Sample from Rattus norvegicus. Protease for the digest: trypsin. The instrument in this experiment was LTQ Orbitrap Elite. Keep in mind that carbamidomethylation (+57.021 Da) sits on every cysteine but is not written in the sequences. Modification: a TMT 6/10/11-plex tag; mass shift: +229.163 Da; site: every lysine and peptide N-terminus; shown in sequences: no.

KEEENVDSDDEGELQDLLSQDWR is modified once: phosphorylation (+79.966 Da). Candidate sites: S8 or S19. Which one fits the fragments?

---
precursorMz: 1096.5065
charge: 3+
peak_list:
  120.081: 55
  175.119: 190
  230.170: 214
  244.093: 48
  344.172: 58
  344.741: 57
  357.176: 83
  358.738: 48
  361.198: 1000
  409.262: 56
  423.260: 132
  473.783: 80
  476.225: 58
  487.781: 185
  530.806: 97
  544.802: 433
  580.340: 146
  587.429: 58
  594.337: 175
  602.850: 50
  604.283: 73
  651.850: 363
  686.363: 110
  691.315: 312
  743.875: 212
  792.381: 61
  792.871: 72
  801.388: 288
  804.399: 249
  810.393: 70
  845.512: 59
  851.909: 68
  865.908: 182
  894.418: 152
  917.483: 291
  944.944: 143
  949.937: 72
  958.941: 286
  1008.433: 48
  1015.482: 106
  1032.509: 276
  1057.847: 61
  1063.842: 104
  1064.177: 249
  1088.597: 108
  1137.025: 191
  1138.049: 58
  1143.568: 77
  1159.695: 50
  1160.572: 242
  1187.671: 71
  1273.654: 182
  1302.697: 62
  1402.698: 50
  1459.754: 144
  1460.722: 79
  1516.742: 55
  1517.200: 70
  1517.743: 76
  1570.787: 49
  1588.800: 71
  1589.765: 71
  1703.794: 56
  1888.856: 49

There is a fit between y5 at 691.315, y7 at 917.483 and y8 at 1032.509 and S8, and none between y5 at 691.315, y7 at 917.483 and y8 at 1032.509 and S19. So it is S8: KEEENVDS[+79.9663]DDEGELQDLLSQDWR.

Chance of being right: 0.99
Explained peaks: 175.119 y1, 230.170 cleaved tag, 244.093 internal-EN, 344.172 y2-NH3, 357.176 internal-LQD, 358.738 b2 2+, 361.198 y2, 423.260 b3 2+, 476.225 y3, 487.781 b4 2+, 544.802 b5 2+, 587.429 b1, 594.337 b6 2+, 604.283 y4, 651.850 b7 2+, 686.363 b8-H3PO4 2+, 691.315 y5, 743.875 b9-H3PO4 2+, 801.388 b10-H3PO4 2+, 804.399 y6, 845.512 b3, 865.908 b11-H3PO4 2+, 894.418 b12-H3PO4 2+, 917.483 y7, 958.941 b13-H3PO4 2+, 1015.482 y8-NH3, 1032.509 y8, 1063.842 precursor-H3PO4 3+, 1064.177 precursor-H3PO4 3+ isotope, 1088.597 b5, 1137.025 b16-H3PO4 2+, 1160.572 y9, 1187.671 b6, 1273.654 y10, 1302.697 b7, 1402.698 y11, 1703.794 y14